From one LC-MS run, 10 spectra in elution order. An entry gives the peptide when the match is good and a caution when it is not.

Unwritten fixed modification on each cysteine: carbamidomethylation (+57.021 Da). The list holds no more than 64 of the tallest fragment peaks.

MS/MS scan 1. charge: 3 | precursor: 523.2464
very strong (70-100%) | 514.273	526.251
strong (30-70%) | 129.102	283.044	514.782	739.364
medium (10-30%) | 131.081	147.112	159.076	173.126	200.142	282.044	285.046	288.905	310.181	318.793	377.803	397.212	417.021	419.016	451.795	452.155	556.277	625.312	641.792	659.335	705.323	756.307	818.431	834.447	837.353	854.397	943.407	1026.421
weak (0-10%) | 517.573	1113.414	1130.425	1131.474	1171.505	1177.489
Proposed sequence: SAKPGTGDDNVESYK
Estimated confidence: very high, 99%
Next best: nothing close
Fragment ions: 526.251 [y4+]; 739.364 [y6+]; 129.102 [y1-H2O+]; 131.081 [a2+]; 159.076 [b2+]; 625.312 [y5+]; 854.397 [y7+]; 943.407 [b10+]; 397.212 [y3+]; 147.112 [y1+]; 310.181 [y2+]; 705.323 [y13++]; 837.353 [y7-NH3+]; 1026.421 [y9+]; 1171.505 [b12+]; 517.573 [parent-NH3+++]

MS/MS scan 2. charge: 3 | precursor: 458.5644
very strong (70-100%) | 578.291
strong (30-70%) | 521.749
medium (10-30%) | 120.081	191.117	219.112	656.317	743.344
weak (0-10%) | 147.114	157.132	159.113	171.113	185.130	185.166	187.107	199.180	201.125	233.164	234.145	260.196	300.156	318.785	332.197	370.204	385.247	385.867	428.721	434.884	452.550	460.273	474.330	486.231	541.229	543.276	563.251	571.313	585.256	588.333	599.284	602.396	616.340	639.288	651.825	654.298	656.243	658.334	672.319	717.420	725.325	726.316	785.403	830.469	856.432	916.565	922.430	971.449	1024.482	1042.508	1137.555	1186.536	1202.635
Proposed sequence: AFLADLSGNNHSK
Estimated confidence: very high, 99%
Next best: nothing close
Fragment ions: 578.291 [y11++]; 521.749 [y10++]; 191.117 [a2+]; 219.112 [b2+]; 120.081 [immonium F]; 743.344 [y7+]; 656.317 [y6+]; 971.449 [y9+]; 651.825 [y12++]; 486.231 [y9++]; 300.156 [internal-LAD]; 428.721 [y8++]; 856.432 [y8+]; 201.125 [internal-LS]; 332.197 [b3+]; 726.316 [y7-NH3+]; 434.884 [y12+++]; 1137.555 [y11-H2O+]; 157.132 [internal-LA-CO]; 234.145 [y2+]; 147.114 [y1+]; 185.130 [internal-LA]; 1024.482 [y10-H2O+]; 599.284 [y5+]; 639.288 [y6-NH3+]; 725.325 [y7-H2O+]

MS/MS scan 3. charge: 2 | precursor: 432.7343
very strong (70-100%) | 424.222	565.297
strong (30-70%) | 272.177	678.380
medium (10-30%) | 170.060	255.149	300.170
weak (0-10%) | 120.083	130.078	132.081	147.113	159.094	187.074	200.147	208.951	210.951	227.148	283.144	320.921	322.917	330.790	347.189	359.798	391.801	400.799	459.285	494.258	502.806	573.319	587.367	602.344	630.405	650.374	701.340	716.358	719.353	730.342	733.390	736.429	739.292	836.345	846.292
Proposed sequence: WIAFAEK
Estimated confidence: very high, 99%
Next best: nothing close
Fragment ions: 565.297 [y5+]; 424.222 [parent-NH3++]; 272.177 [a2+]; 678.380 [y6+]; 300.170 [b2+]; 159.094 [immonium W]; 147.113 [y1+]; 494.258 [y4+]; 347.189 [y3+]

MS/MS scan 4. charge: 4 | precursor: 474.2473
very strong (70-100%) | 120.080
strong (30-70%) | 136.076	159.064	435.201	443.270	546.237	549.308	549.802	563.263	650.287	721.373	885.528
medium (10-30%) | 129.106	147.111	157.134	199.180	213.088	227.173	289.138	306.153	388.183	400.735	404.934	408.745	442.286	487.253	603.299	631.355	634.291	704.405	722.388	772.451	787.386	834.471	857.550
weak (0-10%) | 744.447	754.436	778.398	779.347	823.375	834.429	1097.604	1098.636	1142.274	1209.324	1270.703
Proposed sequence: ILHHTIGLPDFSQEMR
Estimated confidence: high, 90%
Next best: nothing close
Fragment ions: 120.080 [immonium F]; 885.528 [b8+]; 563.263 [y4+]; 650.287 [y5+]; 549.308 [b10++]; 721.373 [b13-H2O++]; 546.237 [y4-NH3+]; 435.201 [y3+]; 443.270 [b8++]; 213.088 [internal-PD]; 487.253 [b13+++]; 199.180 [a2+]; 772.451 [b7+]; 227.173 [b2+]; 289.138 [y2-NH3+]; 744.447 [a7+]; 754.436 [b7-H2O+]; 779.347 [y6-H2O+]; 1097.604 [b10+]

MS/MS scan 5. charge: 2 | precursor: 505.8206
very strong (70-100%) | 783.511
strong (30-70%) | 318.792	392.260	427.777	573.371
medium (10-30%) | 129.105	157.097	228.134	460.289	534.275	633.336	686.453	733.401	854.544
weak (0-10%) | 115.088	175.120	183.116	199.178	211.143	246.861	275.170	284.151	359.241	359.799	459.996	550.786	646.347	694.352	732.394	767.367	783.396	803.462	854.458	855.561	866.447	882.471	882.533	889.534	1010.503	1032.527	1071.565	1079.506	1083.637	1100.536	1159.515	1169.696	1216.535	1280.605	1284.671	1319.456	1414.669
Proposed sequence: GVAPLLTAIR
Estimated confidence: very high, 99%
Next best: nothing close
Fragment ions: 783.511 [y7+]; 392.260 [y7++]; 427.777 [y8++]; 573.371 [y5+]; 460.289 [y4+]; 686.453 [y6+]; 854.544 [y8+]; 157.097 [b2+]; 228.134 [b3+]; 175.120 [y1+]; 359.241 [y3+]; 211.143 [internal-PL]

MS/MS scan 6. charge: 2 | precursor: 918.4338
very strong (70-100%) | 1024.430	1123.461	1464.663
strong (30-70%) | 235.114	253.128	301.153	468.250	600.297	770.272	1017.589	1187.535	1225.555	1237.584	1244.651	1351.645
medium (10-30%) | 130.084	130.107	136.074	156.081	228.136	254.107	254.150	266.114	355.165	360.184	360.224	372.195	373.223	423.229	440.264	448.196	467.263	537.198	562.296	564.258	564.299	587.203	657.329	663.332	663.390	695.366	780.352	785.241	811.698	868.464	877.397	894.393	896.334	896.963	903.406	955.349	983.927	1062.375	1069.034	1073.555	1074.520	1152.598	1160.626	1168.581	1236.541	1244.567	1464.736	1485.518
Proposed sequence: NSVALDIVNFGEEDEGK
Estimated confidence: high, 90%
Next best: nothing close
Fragment ions: 1464.663 [y13+]; 1024.430 [y9+]; 600.297 [b6+]; 301.153 [b3+]; 468.250 [b5-NH3+]; 355.165 [b4-NH3+]; 372.195 [b4+]; 448.196 [y4+]; 467.263 [b5-H2O+]; 695.366 [b7-H2O+]; 1073.555 [b10+]; 130.084 [y1-NH3+]

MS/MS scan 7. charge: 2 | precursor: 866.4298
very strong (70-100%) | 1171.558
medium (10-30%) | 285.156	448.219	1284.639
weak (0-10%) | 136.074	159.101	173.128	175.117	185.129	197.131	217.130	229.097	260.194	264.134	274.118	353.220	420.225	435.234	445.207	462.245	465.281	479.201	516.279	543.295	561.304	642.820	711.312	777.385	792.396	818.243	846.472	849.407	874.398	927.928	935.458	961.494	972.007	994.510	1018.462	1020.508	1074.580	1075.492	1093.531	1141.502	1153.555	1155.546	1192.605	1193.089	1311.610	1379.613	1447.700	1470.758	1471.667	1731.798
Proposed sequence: GVQYLPSLYCVYNR
Estimated confidence: high, 90%
Next best: nothing close
Fragment ions: 1171.558 [y9+]; 285.156 [b3+]; 1284.639 [y10+]; 448.219 [b4+]; 561.304 [b5+]; 1447.700 [y11+]; 420.225 [a4+]; 874.398 [y6+]; 136.074 [immonium Y]; 642.820 [y10++]; 543.295 [b5-H2O+]; 175.117 [y1+]; 1153.555 [y9-H2O+]

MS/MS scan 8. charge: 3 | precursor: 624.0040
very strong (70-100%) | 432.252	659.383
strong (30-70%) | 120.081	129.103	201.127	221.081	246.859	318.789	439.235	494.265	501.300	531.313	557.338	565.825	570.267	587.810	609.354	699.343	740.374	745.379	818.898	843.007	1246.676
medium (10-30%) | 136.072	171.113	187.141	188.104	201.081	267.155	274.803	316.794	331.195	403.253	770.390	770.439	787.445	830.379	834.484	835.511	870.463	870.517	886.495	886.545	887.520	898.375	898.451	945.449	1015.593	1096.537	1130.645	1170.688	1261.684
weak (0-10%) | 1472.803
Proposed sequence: GIPNNLMPFVQQVAVSR
Estimated confidence: high, 90%
Next best: nothing close
Fragment ions: 432.252 [y4+]; 659.383 [y6+]; 570.267 [internal-PNNLM]; 120.081 [immonium F]; 565.825 [y10++]; 740.374 [b7+]; 787.445 [y7+]; 171.113 [b2+]; 1130.645 [y10+]; 1261.684 [y11+]; 886.495 [y8+]

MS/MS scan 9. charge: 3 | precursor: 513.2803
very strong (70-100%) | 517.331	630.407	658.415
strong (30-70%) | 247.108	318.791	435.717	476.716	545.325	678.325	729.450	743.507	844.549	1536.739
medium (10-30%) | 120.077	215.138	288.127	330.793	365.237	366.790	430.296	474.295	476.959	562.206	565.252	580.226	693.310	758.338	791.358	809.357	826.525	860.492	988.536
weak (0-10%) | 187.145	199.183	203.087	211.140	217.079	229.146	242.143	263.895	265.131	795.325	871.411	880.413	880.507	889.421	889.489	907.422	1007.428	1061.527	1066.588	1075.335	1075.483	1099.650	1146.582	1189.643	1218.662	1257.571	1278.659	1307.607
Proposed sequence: MASFIGAMAIADLVK
Estimated confidence: high, 90%
Next best: nothing close
Fragment ions: 658.415 [y6+]; 729.450 [y7+]; 678.325 [b7+]; 545.325 [y5+]; 809.357 [b8+]; 474.295 [y4+]; 791.358 [b8-H2O+]; 860.492 [y8+]; 988.536 [y10+]; 203.087 [b2+]; 880.413 [b9+]

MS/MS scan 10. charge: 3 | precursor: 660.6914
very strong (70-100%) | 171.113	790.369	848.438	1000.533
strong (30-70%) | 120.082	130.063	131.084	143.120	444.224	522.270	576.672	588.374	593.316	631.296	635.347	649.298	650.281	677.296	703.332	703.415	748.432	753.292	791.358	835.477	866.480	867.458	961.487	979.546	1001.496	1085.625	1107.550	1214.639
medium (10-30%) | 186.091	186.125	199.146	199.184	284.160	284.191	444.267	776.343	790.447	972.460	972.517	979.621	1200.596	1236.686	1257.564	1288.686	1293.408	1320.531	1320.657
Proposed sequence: LFADAGLICIASLISPYR
Estimated confidence: low, 45%
Next best: LFADAGLLCIASLISPYR - low, 45%
Fragment ions under the best match: 120.082 [immonium F]; 522.270 [y4+]; 748.432 [y6+]; 835.477 [y7+]; 635.347 [y5+]; 961.487 [b9+]; 1214.639 [b12-H2O+]

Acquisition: The sample material stems from Actinidia chinensis. Sample details: material: extracellular vesicles from pollen; treatment: germinated pollen; medium: germination medium (10% sucrose, boric acid, calcium nitrate). The sample was digested using trypsin. The instrument used was TripleTOF 6600.